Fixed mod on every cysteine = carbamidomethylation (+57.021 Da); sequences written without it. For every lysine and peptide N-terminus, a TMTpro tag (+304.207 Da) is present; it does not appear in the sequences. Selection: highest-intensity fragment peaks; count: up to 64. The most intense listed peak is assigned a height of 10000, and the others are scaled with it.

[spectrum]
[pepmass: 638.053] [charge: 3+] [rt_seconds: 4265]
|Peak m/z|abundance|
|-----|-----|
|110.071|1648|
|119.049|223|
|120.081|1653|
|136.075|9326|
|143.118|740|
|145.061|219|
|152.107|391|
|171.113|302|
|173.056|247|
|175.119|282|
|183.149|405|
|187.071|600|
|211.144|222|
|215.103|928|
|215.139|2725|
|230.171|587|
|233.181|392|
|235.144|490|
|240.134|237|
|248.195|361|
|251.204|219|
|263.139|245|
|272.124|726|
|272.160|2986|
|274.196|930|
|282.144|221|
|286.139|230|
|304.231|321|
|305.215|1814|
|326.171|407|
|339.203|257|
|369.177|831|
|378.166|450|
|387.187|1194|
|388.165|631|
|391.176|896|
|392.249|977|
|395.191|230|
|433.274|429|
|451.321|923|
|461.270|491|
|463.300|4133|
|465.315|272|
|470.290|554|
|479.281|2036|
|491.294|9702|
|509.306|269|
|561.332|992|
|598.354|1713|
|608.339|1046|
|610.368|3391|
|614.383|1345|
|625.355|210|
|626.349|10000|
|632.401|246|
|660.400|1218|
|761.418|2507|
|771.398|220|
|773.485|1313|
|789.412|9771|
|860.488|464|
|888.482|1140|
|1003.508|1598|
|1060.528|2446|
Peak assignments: 136.075 -> imm. Y, 305.215 -> tag ion, 433.274 -> b1, 451.321 -> y1, 561.332 -> b2, 614.383 -> y2, 632.401 -> a3, 660.400 -> b3, 773.485 -> b4
Top hit: QQVLPLDSIYK [secure, 98%]
Modified residues: only the fixed ones
Molecular formula: C76[13C]14H148N16[15N]4O24
Theoretical neutral mass: 1911.1326 Da
Explained intensity: 19%
Bond coverage: 6 of 10
From protein: Structural maintenance of chromosomes flexible hinge domain-containing protein 1 (SMCHD1, A6NHR9)
Protein's organism: Homo sapiens
Precursor neutral mass: 1911.137 Da
Order taken from the database: P5-I9

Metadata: Sample: Homo sapiens. The sample: material: cells. Digested with trypsin. Fragmentation was done with HCD.